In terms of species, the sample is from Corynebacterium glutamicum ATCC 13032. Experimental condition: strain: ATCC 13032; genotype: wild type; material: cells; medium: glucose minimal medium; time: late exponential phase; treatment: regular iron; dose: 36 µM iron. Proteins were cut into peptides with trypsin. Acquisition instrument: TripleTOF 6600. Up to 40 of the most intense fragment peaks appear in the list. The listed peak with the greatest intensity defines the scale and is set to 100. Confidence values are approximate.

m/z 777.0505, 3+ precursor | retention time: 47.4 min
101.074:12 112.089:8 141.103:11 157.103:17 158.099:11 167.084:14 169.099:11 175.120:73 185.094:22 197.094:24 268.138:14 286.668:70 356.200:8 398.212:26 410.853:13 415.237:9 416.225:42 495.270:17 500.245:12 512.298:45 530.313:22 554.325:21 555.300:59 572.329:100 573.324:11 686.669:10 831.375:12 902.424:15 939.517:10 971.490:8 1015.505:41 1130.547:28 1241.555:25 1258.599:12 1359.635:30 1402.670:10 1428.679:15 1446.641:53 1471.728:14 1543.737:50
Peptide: (ac)-TAPSTQDLATTEREVDPGSRR
How sure: very likely
Mods: acetylation on the N-terminus; Theoretical neutral mass: 2328.1306 Da; Mass error: -0.4 ppm; Share of listed intensity explained: 51%; Bonds covered: 5 of 20; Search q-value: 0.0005; Precursor neutral mass: 2328.130 Da; Order not fixed by the main ion series: T1-T5, Q6-E12, R13-E14, V15-D16, P17-R20
Peak annotations: 175.120 y(1); 572.329 y(5); 286.668 y(5)^2; 500.245 b(5); 1258.599 b(12); 1543.737 b(14); 554.325 y(5)-H2O; 555.300 y(5)-NH3; 197.094 b(2)-H2O; 1241.555 b(12)-NH3; 141.103 int AP-CO; 167.084 int PS-H2O; 169.099 int AP; 185.094 int PS; 112.089 R-NH3 immonium